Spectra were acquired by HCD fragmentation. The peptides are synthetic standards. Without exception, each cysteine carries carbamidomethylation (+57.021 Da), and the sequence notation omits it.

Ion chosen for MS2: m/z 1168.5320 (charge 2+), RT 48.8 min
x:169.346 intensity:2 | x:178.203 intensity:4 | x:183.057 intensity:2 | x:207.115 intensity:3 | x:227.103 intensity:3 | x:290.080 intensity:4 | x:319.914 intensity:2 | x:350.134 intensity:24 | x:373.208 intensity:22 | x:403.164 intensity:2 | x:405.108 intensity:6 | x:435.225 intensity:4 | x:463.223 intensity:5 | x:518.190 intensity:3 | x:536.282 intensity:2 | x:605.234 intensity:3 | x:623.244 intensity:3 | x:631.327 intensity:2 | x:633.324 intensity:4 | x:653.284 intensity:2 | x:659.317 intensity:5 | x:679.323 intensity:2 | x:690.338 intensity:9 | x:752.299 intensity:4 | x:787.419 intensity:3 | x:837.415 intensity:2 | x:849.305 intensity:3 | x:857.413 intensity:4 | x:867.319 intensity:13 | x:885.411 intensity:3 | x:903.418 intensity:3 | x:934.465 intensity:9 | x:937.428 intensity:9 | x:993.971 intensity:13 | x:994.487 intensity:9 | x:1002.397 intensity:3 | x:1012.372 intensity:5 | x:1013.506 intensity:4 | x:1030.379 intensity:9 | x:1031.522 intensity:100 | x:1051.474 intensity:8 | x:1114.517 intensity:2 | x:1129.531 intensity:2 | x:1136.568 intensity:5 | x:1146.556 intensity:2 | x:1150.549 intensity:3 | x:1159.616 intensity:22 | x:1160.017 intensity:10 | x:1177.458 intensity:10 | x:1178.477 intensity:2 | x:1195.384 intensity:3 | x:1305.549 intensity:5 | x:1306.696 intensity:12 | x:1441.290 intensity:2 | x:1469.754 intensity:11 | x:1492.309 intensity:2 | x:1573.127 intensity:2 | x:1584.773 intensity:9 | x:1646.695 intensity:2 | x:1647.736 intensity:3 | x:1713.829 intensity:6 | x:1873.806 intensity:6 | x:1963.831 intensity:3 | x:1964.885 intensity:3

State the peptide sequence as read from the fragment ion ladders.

The precursor at m/z 1168.5320 with charge 2+ has a neutral mass of 2335.049 Da.

y series (read from the C-terminus; start 19.018, water plus a proton):
y ion 373.208: +354.190 = a stretch of undetermined residues
y ion 536.282: +163.074 = Y
y ion 633.324: +97.042 = P
y ion 690.338: +57.014 = G
y ion 837.415: +147.077 = F
y ion 934.465: +97.050 = P
y ion 1031.522: +97.057 = P
y ion 1159.616: +128.094 = K
y ion 1306.696: +147.080 = F
y ion 1469.754: +163.058 = Y
y ion 1584.773: +115.019 = D
y ion 1713.829: +129.056 = E
Last y ion to MH+: 622.23 = a stretch of undetermined residues

b series (read from the N-terminus; start 1.007, a proton):
b ion 350.134: +349.127 = possibly W + Y
b ion 463.223: +113.089 = L/I
b ion 623.244: +160.021 = C(+57.02)
b ion 752.299: +129.055 = E
b ion 867.319: +115.020 = D
b ion 1030.379: +163.060 = Y
b ion 1177.458: +147.079 = F
b ion 1305.549: +128.091 = K

Putting the steps together: [349.127 Da]LCEDYFKPPFGPY[354.190 Da]. This is not a full sequence. Leu and Ile weigh the same, so both are written L.

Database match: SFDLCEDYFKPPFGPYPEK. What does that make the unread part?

349.127: SFD, 349.127 by calculation
354.190: PEK, 354.190 by calculation
Whole peptide: calculated 2335.051 Da, measured 2335.049.

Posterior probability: 0.99
Peak identities: a2 (207.115); int. PE (227.103); int. CE (290.080); b3 (350.134); y3 (373.208); int. LCE (403.164); int. CED (405.108); a4 (435.225); b4 (463.223); int. DLCE (518.190); y4 (536.282); b5-H2O (605.234); b5 (623.244); y5 (633.324); b10++ (653.284); int. PPFGPY (659.317); y6 (690.338); b6 (752.299); y7 (837.415); b7-H2O (849.305); y14++ (857.413); b7 (867.319); y8 (934.465); y15++ (937.428); y16++ (993.971); b8-H2O (1012.372); y9-H2O (1013.506); b8 (1030.379); y9 (1031.522); y17++ (1051.474); y10 (1159.616); precursor-NH3++ (1160.017); b9 (1177.458); b10 (1305.549); y11 (1306.696); y12 (1469.754); y13 (1584.773); b13 (1646.695); y14 (1713.829); b16 (1963.831)